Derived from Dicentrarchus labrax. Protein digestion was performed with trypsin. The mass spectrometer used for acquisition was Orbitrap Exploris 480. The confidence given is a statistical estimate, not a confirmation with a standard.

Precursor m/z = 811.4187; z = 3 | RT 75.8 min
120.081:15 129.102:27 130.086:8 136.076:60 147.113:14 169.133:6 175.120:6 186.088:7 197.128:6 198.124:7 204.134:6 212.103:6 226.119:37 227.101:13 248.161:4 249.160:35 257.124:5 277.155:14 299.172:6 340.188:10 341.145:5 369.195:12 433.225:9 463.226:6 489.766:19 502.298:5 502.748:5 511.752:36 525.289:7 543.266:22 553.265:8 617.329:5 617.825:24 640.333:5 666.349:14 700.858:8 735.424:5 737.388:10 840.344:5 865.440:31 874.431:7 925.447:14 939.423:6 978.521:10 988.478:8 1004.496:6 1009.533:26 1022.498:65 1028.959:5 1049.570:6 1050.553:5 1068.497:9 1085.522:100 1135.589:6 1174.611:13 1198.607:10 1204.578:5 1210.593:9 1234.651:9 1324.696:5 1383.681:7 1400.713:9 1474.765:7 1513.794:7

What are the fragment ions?
147.113 -> y(1) +K; 502.298 -> y(4) +QQV; 617.329 -> y(5) +D; 874.431 -> y(7) +EQ; 988.478 -> y(8) +N; 1085.522 -> y(9) +P; 543.266 -> y(9)^2; 1198.607 -> y(10) +L; 1383.681 -> y(12) +NA; 226.119 -> b(2) +PQ; 553.265 -> b(5) +PTE; 666.349 -> b(6) +L; 737.388 -> b(7) +A; 865.440 -> b(8) +Q; 978.521 -> b(9) +L; 1049.570 -> b(10) +A; 1234.651 -> b(12) +NA; 129.102 -> y(1)-H2O; 130.086 -> y(1)-NH3; 1068.497 -> y(9)-NH3; 198.124 -> a(2); 257.124 -> int ANA; 299.172 -> int LAN; 341.145 -> int PNE; 640.333 -> int PTELAQ

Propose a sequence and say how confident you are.
PQPTELAQLANALPNEQDQQVK (prob. 0.99)

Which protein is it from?
Vitellogenin domain-containing protein (apobb.1, A0A8C4GX89), residues 552 to 573 (other genes whose proteins hold it: 1).